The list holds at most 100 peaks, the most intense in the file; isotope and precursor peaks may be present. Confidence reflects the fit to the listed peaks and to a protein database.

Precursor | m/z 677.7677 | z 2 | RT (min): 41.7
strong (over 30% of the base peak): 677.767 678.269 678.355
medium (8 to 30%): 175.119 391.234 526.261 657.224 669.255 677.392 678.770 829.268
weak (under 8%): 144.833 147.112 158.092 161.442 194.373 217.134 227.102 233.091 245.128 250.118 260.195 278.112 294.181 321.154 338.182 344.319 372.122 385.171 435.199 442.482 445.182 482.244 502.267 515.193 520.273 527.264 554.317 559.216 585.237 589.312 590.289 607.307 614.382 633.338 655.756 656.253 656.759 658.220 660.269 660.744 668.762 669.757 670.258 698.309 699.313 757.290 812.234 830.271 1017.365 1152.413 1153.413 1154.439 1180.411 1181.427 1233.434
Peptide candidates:
- NYQNDGDSTYR with a sodium ion in place of a proton (+21.982 Da); the site is not settled (confidence 0.90)
Measured neutral mass: 1353.521 Da
Peaks accounted for:
158.092: y1-NH3
175.119: y1
250.118: a2
278.112: b2
321.154: y2-NH3
338.182: y2
526.261: y4
527.264: y4 isotope
657.224: b5
668.762: precursor-H2O 2+
669.255: precursor-NH3 2+
669.757: precursor-NH3 2+ isotope
670.258: precursor-NH3 2+ 2nd isotope
677.767: precursor 2+
678.269: precursor 2+ isotope
678.770: precursor 2+ 2nd isotope
698.309: y6
699.313: y6 isotope
812.234: b7-NH3
829.268: b7
830.271: b7 isotope
1017.365: b9
1152.413: a10
1153.413: a10 isotope
1180.411: b10

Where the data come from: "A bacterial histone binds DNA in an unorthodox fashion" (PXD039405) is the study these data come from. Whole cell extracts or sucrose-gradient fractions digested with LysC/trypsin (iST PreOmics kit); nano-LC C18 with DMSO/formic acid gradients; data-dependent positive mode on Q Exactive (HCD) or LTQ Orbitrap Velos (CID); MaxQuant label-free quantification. Conditions of this sample: organism: Bdellovibrio bacteriovorus; material: cells; extract: whole cell extract; method: Q Exactive, HCD, 120 min gradient. Protein cleavage by trypsin. These are HCD spectra.